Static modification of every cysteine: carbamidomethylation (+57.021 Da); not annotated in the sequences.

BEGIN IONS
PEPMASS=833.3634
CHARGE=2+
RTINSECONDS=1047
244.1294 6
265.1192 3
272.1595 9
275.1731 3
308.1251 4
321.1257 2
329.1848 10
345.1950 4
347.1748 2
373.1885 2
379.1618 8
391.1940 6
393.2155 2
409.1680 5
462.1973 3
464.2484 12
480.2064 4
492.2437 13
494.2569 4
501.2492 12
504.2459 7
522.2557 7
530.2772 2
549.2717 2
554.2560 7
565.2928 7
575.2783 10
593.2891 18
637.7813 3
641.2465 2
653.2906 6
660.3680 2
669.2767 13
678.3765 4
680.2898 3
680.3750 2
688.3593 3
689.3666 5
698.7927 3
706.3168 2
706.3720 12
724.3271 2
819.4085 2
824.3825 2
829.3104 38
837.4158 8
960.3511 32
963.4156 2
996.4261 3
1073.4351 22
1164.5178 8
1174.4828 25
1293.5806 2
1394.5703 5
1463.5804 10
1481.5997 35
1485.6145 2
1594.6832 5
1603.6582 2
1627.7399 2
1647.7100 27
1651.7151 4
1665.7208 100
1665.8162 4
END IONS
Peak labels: YT internal = 265.1192; b(3) = 272.1595; SGY internal = 308.1251; b(4) = 329.1848; y(3) = 391.1940; SGYT internal = 409.1680; a(5) = 464.2484; b(5) = 492.2437; y(4) = 554.2560; a(6) = 565.2928; b(6)-H2O = 575.2783; b(6) = 593.2891; y(5) = 669.2767; a(7) = 678.3765; b(7)-H2O = 688.3593; b(7) = 706.3720; b(8)-H2O = 819.4085; y(6) = 829.3104; b(8) = 837.4158; y(7) = 960.3511; y(8) = 1073.4351; y(9) = 1174.4828; y(11) = 1394.5703; y(12)-H2O = 1463.5804; y(12) = 1481.5997; y(13) = 1594.6832; precursor = 1665.7208
Assignment: AISGYTLMCDYSER 99%
Modifications: only the fixed ones | Formula: C70H108N18O25S2 | Calculated mass: 1664.7174 Da | Bonds covered: 11 of 13 | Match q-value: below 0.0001 | Protein: 5-oxopent-3-ene-1,2,5-tricarboxylate decarboxylase (Amuc_0064, B2ULC0) | Position in protein: 155-168
Further peaks fit a co-eluting peptide: MAGLQPAGVCCEIMK, 2+, precursor 832.88. Ions: b(4) = 373.1885; b(5) = 501.2492; y(8) = 996.4261; y(10) = 1164.5178

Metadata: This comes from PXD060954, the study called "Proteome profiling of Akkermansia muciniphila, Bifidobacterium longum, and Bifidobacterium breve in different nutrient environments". Species sampled: Akkermansia muciniphila ATCC BAA-835. Recorded for this sample: strain: ATCC BAA-835; treatment: monoculture; medium: BHI base medium; material: cell pellet; time: 24 h. The enzyme used for digestion was trypsin. Data acquired on timsTOF Pro.